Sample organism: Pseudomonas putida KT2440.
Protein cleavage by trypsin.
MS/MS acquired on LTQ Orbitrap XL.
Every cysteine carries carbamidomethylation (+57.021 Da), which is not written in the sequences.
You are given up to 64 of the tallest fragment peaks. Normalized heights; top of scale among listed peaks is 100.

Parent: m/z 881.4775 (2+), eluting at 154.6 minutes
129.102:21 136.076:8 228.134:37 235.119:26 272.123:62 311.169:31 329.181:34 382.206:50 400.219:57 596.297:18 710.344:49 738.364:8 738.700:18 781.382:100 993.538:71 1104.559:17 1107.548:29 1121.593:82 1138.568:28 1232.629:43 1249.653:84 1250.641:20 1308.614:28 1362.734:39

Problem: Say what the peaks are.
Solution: 596.297 [y5]; 710.344 [y6 +N]; 781.382 [y7 +A]; 993.538 [y9 +IV]; 1121.593 [y10 +Q]; 1249.653 [y11 +Q]; 1362.734 [y12 +L]; 228.134 [b2 +LN]; 329.181 [b3 +T]; 400.219 [b4 +A]; 129.102 [y1-H2O]; 1104.559 [y10-NH3]; 1232.629 [y11-NH3]; 311.169 [b3-H2O]; 382.206 [b4-H2O]; 136.076 [immonium Y]

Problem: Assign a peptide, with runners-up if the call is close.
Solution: LNTALQQIVANGTYQK
Confidence: 0.99

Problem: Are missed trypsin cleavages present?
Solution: Zero.

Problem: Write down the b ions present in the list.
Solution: b2, b3 and b4.

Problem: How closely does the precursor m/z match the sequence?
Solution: Against the calculated m/z of 881.4783, the error is -0.9 ppm.

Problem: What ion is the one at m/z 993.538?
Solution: Peak m/z 993.538 -> y9: the last 9 residues (IVANGTYQK), charge 1+.